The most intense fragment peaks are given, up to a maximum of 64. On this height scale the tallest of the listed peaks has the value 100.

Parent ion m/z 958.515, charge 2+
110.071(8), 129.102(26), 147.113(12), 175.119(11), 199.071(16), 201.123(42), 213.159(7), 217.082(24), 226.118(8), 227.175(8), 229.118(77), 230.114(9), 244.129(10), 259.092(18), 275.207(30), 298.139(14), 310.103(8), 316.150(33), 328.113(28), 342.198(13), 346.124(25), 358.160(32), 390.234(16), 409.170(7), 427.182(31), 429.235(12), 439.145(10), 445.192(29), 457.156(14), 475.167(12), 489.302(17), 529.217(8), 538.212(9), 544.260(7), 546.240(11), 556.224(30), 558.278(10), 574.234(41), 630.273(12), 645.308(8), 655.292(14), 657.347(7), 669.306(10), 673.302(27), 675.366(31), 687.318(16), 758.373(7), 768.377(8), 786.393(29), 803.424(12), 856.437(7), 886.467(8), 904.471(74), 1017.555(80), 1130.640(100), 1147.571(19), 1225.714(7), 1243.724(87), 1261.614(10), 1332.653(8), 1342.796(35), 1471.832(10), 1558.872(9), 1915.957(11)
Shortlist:
- VEESEVIIITQGEVDKK, 99%
Mods: none
Theoretical neutral mass: 1915.0150 Da
Matched intensity: 84%
Cleavages seen: 14 of 16
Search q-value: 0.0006
Neutral mass: 1915.015 Da
Residues the ladder does not order: V1-E2, G12-E13
Explained peaks:
110.071(8) none, 129.102(26) y1-H2O, 147.113(12) y1, 175.119(11) none, 199.071(16) int. ES-H2O, 201.123(42) a2, 213.159(7) int. VI, 217.082(24) int. ES, 226.118(8) none, 227.175(8) int. II, 229.118(77) b2, 230.114(9) int. TQ, 244.129(10) int. DK, 259.092(18) int. EE, 275.207(30) y2, 298.139(14) int. SEV-H2O, 310.103(8) none, 316.150(33) int. SEV, 328.113(28) int. EES-H2O, 342.198(13) none, 346.124(25) int. EES, 358.160(32) b3, 390.234(16) y3, 409.170(7) none, 427.182(31) b4-H2O, 429.235(12) int. SEVI, 439.145(10) none, 445.192(29) b4, 457.156(14) none, 475.167(12) int. EESE, 489.302(17) y4, 529.217(8) none, 538.212(9) none, 544.260(7) none, 546.240(11) a5, 556.224(30) b5-H2O, 558.278(10) none, 574.234(41) b5, 630.273(12) none, 645.308(8) a6, 655.292(14) b6-H2O, 657.347(7) none, 669.306(10) none, 673.302(27) b6, 675.366(31) y6, 687.318(16) none, 758.373(7) none, 768.377(8) b7-H2O, 786.393(29) b7, 803.424(12) y7, 856.437(7) none, 886.467(8) y8-H2O, 904.471(74) y8, 1017.555(80) y9, 1130.640(100) y10, 1147.571(19) none, 1225.714(7) y11-H2O, 1243.724(87) y11, 1261.614(10) none, 1332.653(8) none, 1342.796(35) y12, 1471.832(10) y13, 1558.872(9) y14, 1915.957(11) none

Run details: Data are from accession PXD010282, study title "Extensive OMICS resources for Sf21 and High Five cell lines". The study covers Spodoptera frugiperda and Trichoplusia ni. Sample details: strain: Sf21; material: cells; extract: tryptic peptides, high pH reversed-phase prefractionated; method: MaxQuant Andromeda peak list, HCD FTMS. Peptides were generated by digestion with trypsin. Fragments with a clear isotope pattern were recalculated as singly charged ions.